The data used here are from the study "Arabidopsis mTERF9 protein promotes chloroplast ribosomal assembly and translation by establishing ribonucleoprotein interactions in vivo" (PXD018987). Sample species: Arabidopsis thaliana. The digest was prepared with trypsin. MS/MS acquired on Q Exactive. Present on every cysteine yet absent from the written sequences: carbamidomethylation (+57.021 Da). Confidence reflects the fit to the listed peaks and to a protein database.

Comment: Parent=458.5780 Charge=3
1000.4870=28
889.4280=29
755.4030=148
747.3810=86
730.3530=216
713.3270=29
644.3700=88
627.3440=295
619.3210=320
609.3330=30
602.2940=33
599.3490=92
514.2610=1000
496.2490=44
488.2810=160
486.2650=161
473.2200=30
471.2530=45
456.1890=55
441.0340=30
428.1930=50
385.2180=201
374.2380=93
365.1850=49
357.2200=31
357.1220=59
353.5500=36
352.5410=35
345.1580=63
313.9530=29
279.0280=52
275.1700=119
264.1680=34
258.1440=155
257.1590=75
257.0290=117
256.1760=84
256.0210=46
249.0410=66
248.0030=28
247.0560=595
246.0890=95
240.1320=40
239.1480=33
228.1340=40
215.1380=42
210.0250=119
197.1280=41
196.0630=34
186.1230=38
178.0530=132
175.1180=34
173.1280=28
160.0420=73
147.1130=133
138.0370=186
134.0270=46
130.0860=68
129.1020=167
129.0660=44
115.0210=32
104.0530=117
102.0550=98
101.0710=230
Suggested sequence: RVEELQMNVQK
Conf.: 0.99
Other contenders: n/a
Modifications: none; Calculated mass: 1372.7133 Da; Bonds covered: 9 of 10; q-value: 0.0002; Protein's organism: Arabidopsis thaliana; Order not fixed by the main ion series: R1-V2
Assignments:
1000.4870=28 "b_8"
889.4280=29 "none"
755.4030=148 "b_6"
747.3810=86 "y_6"
730.3530=216 "y_6-NH3"
713.3270=29 "none"
644.3700=88 "none"
627.3440=295 "b_5"
619.3210=320 "y_5"
609.3330=30 "b_5-H2O"
602.2940=33 "y_5-NH3"
599.3490=92 "a_5"
514.2610=1000 "b_4"
496.2490=44 "b_4-H2O"
488.2810=160 "y_4"
486.2650=161 "a_4"
473.2200=30 "none"
471.2530=45 "y_4-NH3"
456.1890=55 "none"
441.0340=30 "none"
428.1930=50 "none"
385.2180=201 "b_3"
374.2380=93 "y_3"
365.1850=49 "none"
357.2200=31 "a_3"
357.1220=59 "none"
353.5500=36 "none"
352.5410=35 "none"
345.1580=63 "int MNV"
313.9530=29 "none"
279.0280=52 "none"
275.1700=119 "y_2"
264.1680=34 "none"
258.1440=155 "y_2-NH3"
257.1590=75 "y_2-H2O"
257.0290=117 "none"
256.1760=84 "b_2"
256.0210=46 "none"
249.0410=66 "none"
248.0030=28 "none"
247.0560=595 "none"
246.0890=95 "int MN"
240.1320=40 "none"
239.1480=33 "b_2-NH3"
228.1340=40 "int VQ"
215.1380=42 "none"
210.0250=119 "none"
197.1280=41 "none"
196.0630=34 "none"
186.1230=38 "none"
178.0530=132 "none"
175.1180=34 "none"
173.1280=28 "none"
160.0420=73 "none"
147.1130=133 "y_1"
138.0370=186 "none"
134.0270=46 "none"
130.0860=68 "y_1-NH3"
129.1020=167 "y_1-H2O"
129.0660=44 "none"
115.0210=32 "none"
104.0530=117 "immonium M"
102.0550=98 "immonium E"
101.0710=230 "immonium Q"